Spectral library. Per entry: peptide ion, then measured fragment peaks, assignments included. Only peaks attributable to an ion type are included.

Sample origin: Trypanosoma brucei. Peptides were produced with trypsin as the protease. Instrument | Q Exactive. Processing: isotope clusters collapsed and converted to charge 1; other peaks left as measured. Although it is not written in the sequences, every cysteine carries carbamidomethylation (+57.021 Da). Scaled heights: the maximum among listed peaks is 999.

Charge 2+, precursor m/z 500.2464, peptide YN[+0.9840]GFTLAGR
(112.088) 12 [imm. R-NH3] / (120.081) 179 [imm. F] / (136.076) 999 [imm. Y] / (157.134) 64 [internal LA-CO]
(158.093) 33 [y(1)-NH3] / (175.119) 126 [y(1)] / (185.129) 35 [internal LA] / (187.144) 22 [internal TL-CO]
(197.129) 13 [internal TL-H2O] / (215.140) 23 [internal TL] / (232.141) 49 [y(2)] / (279.098) 41 [b(2)]
(286.151) 17 [y(3)-NH3] / (303.178) 82 [y(3)] / (320.125) 16 [internal N[+0.9840]GF] / (416.261) 125 [y(4)]
(517.310) 257 [y(5)] / (664.378) 100 [y(6)] / (721.402) 215 [y(7)] / (818.411) 27 [y(8)-H2O]
(819.406) 43 [y(8)-NH3] / (836.427) 477 [y(8)]
Conf.: 99%